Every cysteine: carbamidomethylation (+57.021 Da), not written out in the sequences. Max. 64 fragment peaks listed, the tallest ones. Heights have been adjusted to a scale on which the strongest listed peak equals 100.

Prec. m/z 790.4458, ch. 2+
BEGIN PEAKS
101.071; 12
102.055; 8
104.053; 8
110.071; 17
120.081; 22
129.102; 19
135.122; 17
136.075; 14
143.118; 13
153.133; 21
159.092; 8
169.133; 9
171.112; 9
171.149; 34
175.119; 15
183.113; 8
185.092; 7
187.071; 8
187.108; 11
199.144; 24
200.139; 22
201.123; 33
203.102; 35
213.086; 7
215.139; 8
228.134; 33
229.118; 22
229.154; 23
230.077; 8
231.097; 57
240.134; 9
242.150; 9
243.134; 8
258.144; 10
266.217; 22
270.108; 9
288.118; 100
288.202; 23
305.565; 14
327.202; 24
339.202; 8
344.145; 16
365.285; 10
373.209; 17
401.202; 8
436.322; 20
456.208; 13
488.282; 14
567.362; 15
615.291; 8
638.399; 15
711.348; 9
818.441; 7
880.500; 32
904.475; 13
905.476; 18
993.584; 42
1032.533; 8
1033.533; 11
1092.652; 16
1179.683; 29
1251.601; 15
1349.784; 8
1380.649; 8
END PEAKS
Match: TEGLSVLNQAMAVIK[Label:13C(6)]
ID confidence: 99%
Modified residues: a heavy SILAC label on K15
Formula: C62[13C]6H120N18O22S
Mass error: +1.5 ppm
Intensity explained: 61%
Organism: Mus musculus
Precursor neutral mass: 1578.877 Da
Residues whose order the peaks leave open: T1-E2, N8-Q9
Labelled peaks:
BEGIN PEAKS
101.071; 12 "Q immonium"
102.055; 8 "E immonium"
104.053; 8 "M immonium"
110.071; 17 "?"
120.081; 22 "?"
129.102; 19 "?"
135.122; 17 "y(1)-H2O"
136.075; 14 "?"
143.118; 13 "internal GL-CO"
153.133; 21 "y(1)"
159.092; 8 "?"
169.133; 9 "?"
171.112; 9 "internal GL"
171.149; 34 "?"
175.119; 15 "?"
183.113; 8 "internal LS-H2O"
185.092; 7 "?"
187.071; 8 "internal EG"
187.108; 11 "internal SV"
199.144; 24 "?"
200.139; 22 "internal LN-CO"
201.123; 33 "internal LS"
203.102; 35 "a(2)"
213.086; 7 "b(2)-H2O"
215.139; 8 "?"
228.134; 33 "internal LN"
229.118; 22 "?"
229.154; 23 "?"
230.077; 8 "?"
231.097; 57 "b(2)"
240.134; 9 "internal GLS-H2O"
242.150; 9 "?"
243.134; 8 "?"
258.144; 10 "internal GLS"
266.217; 22 "y(2)"
270.108; 9 "b(3)-H2O"
288.118; 100 "b(3)"
288.202; 23 "?"
305.565; 14 "?"
327.202; 24 "internal VLN"
339.202; 8 "?"
344.145; 16 "?"
365.285; 10 "y(3)"
373.209; 17 "a(4)"
401.202; 8 "b(4)"
436.322; 20 "y(4)"
456.208; 13 "?"
488.282; 14 "?"
567.362; 15 "y(5)"
615.291; 8 "?"
638.399; 15 "y(6)"
711.348; 9 "?"
818.441; 7 "?"
880.500; 32 "y(8)"
904.475; 13 "?"
905.476; 18 "?"
993.584; 42 "y(9)"
1032.533; 8 "?"
1033.533; 11 "?"
1092.652; 16 "y(10)"
1179.683; 29 "y(11)"
1251.601; 15 "?"
1349.784; 8 "y(13)"
1380.649; 8 "?"
END PEAKS

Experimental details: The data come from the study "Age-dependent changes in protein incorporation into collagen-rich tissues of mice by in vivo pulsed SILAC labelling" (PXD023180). The sample originates from Mus musculus. The sample: treatment: pulsed SILAC heavy lysine diet. Peptides were generated by digestion with trypsin. Method used for fragmentation: HCD.